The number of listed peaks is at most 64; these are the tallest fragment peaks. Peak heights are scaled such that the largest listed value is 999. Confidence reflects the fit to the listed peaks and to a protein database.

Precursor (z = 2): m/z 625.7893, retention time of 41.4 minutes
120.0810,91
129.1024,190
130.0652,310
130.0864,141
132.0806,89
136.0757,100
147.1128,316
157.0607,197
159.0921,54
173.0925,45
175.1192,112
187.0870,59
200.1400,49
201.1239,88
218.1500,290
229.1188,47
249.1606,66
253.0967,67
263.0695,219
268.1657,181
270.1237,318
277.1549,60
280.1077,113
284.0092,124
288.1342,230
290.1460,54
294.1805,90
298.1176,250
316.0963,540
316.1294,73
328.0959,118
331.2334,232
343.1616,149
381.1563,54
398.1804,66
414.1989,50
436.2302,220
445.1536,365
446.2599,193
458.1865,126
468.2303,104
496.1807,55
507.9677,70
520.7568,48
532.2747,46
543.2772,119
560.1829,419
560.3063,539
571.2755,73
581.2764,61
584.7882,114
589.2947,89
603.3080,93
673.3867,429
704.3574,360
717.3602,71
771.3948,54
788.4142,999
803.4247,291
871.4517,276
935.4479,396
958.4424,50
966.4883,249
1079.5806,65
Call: EWM(ox)DLNDLAK
Match confidence: 99%
Alternatives: none found
Chemical formula: C54H83N13O19S; Mass error: -0.7 ppm; Bond coverage: 8 of 9; Taxon: Homo sapiens
Identified fragments: 147.11 [y(1)], 218.15 [y(2)], 331.23 [y(3)], 446.26 [y(4)], 560.31 [y(5)], 673.39 [y(6)], 788.41 [y(7)], 935.45 [y(8)], 468.23 [y(8)++], 316.13 [b(2)], 129.10 [y(1)-H2O], 130.09 [y(1)-NH3], 200.14 [y(2)-H2O], 201.12 [y(2)-NH3], 543.28 [y(5)-NH3], 771.39 [y(7)-NH3], 871.45 [y(8)-CH4SO], 436.23 [y(8)-CH4SO++], 298.12 [b(2)-H2O], 445.15 [b(3)-H2O], 560.18 [b(4)-H2O], 288.13 [a(2)], 229.12 [DL internal], 263.07 [M(ox)D internal], 343.16 [DLN internal], 414.20 [NDLA internal], 458.19 [DLND internal], 159.09 [immonium W]

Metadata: Species sampled: Homo sapiens. Peptide fragmentation: HCD.